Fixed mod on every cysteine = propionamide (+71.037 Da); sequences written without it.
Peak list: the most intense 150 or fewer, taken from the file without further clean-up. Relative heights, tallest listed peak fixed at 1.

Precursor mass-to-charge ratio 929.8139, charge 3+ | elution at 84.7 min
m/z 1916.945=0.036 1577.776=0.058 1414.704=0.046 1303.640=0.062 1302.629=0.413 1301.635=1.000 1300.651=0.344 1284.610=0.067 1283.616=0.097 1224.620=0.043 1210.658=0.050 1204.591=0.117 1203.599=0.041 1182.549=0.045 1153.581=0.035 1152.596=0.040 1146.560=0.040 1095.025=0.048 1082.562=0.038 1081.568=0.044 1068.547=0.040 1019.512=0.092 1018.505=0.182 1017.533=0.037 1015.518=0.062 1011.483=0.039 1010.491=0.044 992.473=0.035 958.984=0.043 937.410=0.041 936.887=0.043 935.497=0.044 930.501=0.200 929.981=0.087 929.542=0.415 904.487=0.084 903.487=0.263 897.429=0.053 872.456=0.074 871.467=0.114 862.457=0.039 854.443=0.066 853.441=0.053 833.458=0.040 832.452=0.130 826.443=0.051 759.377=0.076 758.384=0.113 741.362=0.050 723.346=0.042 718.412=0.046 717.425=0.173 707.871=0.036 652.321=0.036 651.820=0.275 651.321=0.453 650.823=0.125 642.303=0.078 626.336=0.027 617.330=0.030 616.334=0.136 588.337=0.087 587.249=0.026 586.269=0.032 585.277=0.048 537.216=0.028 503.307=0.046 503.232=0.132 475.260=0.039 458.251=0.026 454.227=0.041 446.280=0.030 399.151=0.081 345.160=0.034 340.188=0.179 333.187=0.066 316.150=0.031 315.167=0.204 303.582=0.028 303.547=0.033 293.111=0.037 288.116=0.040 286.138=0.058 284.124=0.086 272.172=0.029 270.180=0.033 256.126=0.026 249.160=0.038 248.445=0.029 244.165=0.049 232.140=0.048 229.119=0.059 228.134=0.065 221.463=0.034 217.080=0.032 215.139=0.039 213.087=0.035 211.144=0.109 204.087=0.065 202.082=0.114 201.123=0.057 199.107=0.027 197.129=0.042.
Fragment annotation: int TL-H2O (197.129) | b2 (202.082) | int IP (211.144) | int TL (215.139) | int DT (217.080) | int NL (228.134) | y2 (232.140) | int LVG (270.180) | int PGE (284.124) | int ADT (288.116) | int EY (293.111) | b3 (315.167) | y3 (333.187) | int PLE (340.188) | int VGMG (345.160) | int PGEN(deam) (399.151) | y4 (446.280) | b5-NH3 (454.227) | b6-NH3 (585.277) | int PLEYL (616.334) | b7-NH3 (642.303) | y13++ (651.321) | y13++ isotope (651.820) | y13++ 2nd isotope (652.321) | y14++ (707.871) | y7 (717.425) | b8-NH3 (741.362) | b8 (758.384) | y8 (832.452) | y8 isotope (833.458) | b9-NH3 (854.443) | b9 (871.467) | y9 (903.487) | y9 isotope (904.487) | y18++ (958.984) | y19++ (1015.518) | y10 (1018.505) | y10 isotope (1019.512) | y12 (1204.591) | b12 (1210.658) | y13-H2O (1283.616) | y13-H2O isotope (1284.610) | y13 (1301.635) | y13 isotope (1302.629) | y13 2nd isotope (1303.640) | y14 (1414.704) | y15 (1577.776) | y18 (1916.945)
Possible sequences:
- SNLVGMGVIPLEYLPGEN(deam)ADTLGLTGR, very likely
Precursor error: +1.4 ppm
Backbone bonds with an ion: 15 of 26
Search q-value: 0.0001
Protein: Cytoplasmic aconitate hydratase (ACO1, Q0VCU1)
Residues: 806-832

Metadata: Sampled organism(s): Bos taurus. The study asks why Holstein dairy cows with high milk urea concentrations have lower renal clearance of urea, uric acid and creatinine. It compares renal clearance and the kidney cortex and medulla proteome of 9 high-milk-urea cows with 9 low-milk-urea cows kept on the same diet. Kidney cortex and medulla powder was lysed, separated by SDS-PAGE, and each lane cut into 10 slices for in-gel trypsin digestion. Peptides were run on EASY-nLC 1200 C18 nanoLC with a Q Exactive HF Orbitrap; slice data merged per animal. Experimental condition: strain: German Holstein; material: kidney cortex and medulla; medium: total mixed ration, 15% crude protein. The proteins underwent trypsin digestion. Instrument | Q Exactive HF.